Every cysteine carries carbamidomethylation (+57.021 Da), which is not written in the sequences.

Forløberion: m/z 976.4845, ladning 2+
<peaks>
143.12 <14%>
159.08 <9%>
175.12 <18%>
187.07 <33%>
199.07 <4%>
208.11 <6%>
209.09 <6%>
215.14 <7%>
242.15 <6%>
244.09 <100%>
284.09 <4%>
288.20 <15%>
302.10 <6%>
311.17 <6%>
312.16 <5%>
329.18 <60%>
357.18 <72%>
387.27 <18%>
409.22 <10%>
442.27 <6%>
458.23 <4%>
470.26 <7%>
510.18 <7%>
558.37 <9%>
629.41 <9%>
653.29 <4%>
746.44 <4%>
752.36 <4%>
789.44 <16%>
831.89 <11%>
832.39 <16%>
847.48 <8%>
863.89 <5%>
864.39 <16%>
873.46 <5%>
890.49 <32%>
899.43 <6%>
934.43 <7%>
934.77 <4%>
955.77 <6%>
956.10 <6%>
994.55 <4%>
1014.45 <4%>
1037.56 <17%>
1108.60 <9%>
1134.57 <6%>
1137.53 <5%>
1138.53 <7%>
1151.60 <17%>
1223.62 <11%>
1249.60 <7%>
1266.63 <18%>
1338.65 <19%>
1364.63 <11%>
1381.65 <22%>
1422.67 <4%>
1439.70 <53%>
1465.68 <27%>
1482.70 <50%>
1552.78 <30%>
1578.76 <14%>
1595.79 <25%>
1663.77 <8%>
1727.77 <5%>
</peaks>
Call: DAGIITDDNFTCAK(+43.01)VLR 0.90
Modified residues: carbamylation on K14
Elemental formula: C82H134N24O29S
Calculated mass: 1950.9469 Da
Precursor mass error: +3.9 ppm
Bond coverage: 15 of 16
Stretches of unproven order: D1-A2
Peak identities: 159.08 (a2), 175.12 (y1), 187.07 (b2), 215.14 (internal IT), 242.15 (internal AGI), 244.09 (b3), 288.20 (y2), 329.18 (a4), 357.18 (b4), 387.27 (y3), 442.27 (a5), 470.26 (b5), 558.37 (y4), 629.41 (y5), 789.44 (y6), 873.46 (y7-NH3), 890.49 (y7), 1037.56 (y8), 1134.57 (y9-NH3), 1151.60 (y9), 1249.60 (y10-NH3), 1266.63 (y10), 1364.63 (y11-NH3), 1381.65 (y11), 1465.68 (y12-NH3), 1482.70 (y12), 1578.76 (y13-NH3), 1595.79 (y13)

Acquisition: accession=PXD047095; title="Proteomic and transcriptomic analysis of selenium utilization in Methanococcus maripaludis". Organism: Methanococcus maripaludis. The sample: strain: JJ (DSM 2067); genome: CP026606; material: cells; medium: McSe medium. Proteolysis was carried out with trypsin. Spectra were recorded on Q Exactive using HCD fragmentation.